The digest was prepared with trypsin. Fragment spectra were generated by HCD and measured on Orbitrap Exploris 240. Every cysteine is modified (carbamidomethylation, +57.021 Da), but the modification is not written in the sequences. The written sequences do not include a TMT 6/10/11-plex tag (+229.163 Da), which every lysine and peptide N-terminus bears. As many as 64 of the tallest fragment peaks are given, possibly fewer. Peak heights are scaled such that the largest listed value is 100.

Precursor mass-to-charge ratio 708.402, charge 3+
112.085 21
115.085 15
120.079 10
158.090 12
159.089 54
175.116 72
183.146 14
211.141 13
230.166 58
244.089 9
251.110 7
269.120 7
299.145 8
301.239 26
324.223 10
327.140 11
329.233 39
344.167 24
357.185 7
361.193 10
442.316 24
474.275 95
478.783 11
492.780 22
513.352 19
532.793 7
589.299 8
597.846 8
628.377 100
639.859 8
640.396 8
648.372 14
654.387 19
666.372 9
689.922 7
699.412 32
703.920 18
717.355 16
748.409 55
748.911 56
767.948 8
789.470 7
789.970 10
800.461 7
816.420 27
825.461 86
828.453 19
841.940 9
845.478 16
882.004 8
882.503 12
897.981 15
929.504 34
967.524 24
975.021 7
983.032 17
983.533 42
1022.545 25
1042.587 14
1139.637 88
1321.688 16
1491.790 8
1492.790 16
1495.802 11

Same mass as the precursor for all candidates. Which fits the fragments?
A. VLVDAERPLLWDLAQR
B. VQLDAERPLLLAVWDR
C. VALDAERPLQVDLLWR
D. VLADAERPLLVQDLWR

D, namely VLADAERPLLVQDLWR. b and y ions that find a matching peak: 4 for A, 3 for B, 18 for C and 25 for D.

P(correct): 0.99
Marked peaks: immonium R-NH3 (112.09), y1-NH3 (158.09), immonium W (159.09), y1 (175.12), internal PL-CO (183.15), internal PL (211.14), cleaved tag (230.17), internal QD (244.09), a1 (301.24), internal PLL (324.22), b1 (329.23), y2-NH3 (344.17), internal AER (357.19), y2 (361.19), b2 (442.32), y3 (474.28), b7++ (492.78), b3 (513.35), b8-NH3++ (532.79), y4 (589.30), b9++ (597.85), b4 (628.38), y10-NH3++ (639.86), y10++ (648.37), b10++ (654.39), internal PLLVQD (666.37), b5 (699.41), b11++ (703.92), y5 (717.36), y12++ (748.41), y12++ 13C (748.91), b12++ (767.95), a6 (800.46), y6 (816.42), b13++ (825.46), b6 (828.45), b14++ (882.00), b14++ 13C (882.50), y15++ (897.98), y7 (929.50), b7-NH3 (967.52), y8 (1042.59), y9 (1139.64), y12 (1495.80)